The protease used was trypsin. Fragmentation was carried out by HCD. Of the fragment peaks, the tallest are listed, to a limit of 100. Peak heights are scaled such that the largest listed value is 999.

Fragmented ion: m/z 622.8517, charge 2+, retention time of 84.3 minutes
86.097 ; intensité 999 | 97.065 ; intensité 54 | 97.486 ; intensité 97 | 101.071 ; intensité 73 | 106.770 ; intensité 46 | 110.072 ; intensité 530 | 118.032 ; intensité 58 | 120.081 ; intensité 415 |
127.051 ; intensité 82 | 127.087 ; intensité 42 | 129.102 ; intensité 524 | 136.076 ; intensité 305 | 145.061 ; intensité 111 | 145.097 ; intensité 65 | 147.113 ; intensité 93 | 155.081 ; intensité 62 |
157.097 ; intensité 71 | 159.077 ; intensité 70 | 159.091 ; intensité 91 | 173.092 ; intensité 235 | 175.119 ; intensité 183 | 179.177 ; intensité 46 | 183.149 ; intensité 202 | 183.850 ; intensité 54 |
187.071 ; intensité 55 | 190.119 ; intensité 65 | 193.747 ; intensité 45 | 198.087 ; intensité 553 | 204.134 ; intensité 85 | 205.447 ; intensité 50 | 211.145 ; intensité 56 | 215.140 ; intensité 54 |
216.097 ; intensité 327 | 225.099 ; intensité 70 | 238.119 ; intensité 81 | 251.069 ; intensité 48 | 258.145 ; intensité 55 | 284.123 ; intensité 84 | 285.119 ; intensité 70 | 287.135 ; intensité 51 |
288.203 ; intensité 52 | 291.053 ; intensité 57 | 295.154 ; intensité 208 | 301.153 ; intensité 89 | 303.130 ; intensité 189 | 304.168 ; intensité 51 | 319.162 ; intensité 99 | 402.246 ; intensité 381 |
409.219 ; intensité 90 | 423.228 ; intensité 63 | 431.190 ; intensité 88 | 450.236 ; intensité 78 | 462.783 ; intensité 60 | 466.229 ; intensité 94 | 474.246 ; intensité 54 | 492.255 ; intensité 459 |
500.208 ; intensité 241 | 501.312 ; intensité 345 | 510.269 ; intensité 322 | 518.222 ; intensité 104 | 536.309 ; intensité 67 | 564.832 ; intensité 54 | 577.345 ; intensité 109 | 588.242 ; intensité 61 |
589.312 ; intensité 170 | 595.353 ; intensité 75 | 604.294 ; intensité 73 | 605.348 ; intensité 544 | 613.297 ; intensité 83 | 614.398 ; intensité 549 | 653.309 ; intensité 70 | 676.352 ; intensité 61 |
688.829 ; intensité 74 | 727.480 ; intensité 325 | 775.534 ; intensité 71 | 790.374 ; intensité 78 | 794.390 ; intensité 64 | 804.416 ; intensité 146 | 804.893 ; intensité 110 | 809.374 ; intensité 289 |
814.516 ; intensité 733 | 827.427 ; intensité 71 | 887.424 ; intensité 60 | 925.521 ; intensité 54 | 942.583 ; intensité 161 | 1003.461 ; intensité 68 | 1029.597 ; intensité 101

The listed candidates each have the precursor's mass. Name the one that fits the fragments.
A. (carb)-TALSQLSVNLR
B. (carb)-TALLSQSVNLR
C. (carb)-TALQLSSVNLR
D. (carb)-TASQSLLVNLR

Answer: D
Matched ions (b and y): 7 for A, 7 for B, 7 for C and 14 for D.

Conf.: 0.99
Fragment matches: 86.097 imm. L/I | 101.071 imm. Q | 145.061 b1 | 159.077 int(AS) | 175.119 y1 | 198.087 b2-18 | 216.097 b2 | 285.119 b3-18 | 287.135 int(ASQ) | 288.203 y2 | 303.130 b3 | 402.246 y3 | 431.190 b4 | 462.783 y8-18^2 | 500.208 b5-18 | 501.312 y4 | 518.222 b5 | 613.297 b6-18 | 614.398 y5 | 727.480 y6 | 814.516 y7 | 942.583 y8 | 1029.597 y9